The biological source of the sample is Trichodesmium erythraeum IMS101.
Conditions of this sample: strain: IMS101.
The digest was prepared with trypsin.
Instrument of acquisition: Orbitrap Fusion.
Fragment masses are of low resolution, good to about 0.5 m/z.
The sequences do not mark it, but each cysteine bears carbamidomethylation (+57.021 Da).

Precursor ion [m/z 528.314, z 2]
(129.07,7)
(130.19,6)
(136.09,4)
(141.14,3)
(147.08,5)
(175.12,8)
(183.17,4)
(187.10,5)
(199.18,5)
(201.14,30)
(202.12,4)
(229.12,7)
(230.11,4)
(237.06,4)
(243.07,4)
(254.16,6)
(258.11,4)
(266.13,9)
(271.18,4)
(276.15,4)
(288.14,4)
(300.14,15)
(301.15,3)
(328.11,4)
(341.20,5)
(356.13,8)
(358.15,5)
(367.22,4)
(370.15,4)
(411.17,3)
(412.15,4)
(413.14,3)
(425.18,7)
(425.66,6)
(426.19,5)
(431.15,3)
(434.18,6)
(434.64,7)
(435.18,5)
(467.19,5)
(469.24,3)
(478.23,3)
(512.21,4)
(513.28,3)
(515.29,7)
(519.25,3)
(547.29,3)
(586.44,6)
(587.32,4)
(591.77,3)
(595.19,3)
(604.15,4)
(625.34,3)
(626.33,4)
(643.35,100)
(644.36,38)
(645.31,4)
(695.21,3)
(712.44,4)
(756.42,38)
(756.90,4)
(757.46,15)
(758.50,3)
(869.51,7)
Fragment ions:
  175.12 y_1
  288.14 y_2
  515.29 y_4
  586.44 y_5
  643.35 y_6
  756.42 y_7
  869.51 y_8
  187.10 b_2
  300.14 b_3
  271.18 y_2-NH3
  626.33 y_6-NH3
  644.36 y_6 isotope
Putative IDs:
* ADLIGANLIR (0.99)
Bond coverage: 7 of 9
Protein: Pentapeptide repeat (Tery_3775, Q10Y52)
Location: 150-159
Taxon: Trichodesmium erythraeum
Precursor neutral mass: 1054.613 Da
Order not fixed by the main ion series: A1-D2, N7-L8